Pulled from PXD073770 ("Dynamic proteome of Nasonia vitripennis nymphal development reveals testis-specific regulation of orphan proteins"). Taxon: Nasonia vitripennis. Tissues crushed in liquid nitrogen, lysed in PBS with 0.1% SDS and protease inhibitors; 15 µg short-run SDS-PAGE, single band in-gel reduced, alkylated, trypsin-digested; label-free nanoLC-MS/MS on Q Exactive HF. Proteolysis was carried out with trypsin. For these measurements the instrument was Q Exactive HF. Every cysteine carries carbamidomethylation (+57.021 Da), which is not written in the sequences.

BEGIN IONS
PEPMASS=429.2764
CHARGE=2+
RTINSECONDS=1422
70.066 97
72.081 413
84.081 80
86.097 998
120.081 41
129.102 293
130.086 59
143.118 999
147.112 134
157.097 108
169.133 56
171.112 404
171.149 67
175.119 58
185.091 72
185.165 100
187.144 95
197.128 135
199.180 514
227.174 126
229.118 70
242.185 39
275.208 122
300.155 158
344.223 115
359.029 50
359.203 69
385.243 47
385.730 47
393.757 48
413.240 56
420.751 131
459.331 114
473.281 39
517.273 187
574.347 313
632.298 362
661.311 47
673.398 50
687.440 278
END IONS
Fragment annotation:
72.081 → imm V
84.081 → imm K-17
86.097 → imm L/I
129.102 → y1-18
130.086 → y1-17
143.118 → a2
147.112 → y1
171.112 → b2
229.118 → int. ID
242.185 → int. IK
275.208 → y2
300.155 → int. IDA
344.223 → y6^2
385.243 → y7-17^2
393.757 → y7^2
413.240 → int. IDAI
459.331 → y4
687.440 → y6
Call: AVIDAIKK 0.99
Calculated monoisotopic mass: 856.5382 Da
Share of listed intensity explained: 62%
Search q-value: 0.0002
Protein match: Large ribosomal subunit protein eL6 (A0A7M7QWL5)
Precursor neutral mass: 856.538 Da
Stretches of unproven order: I3-D4, A5-I6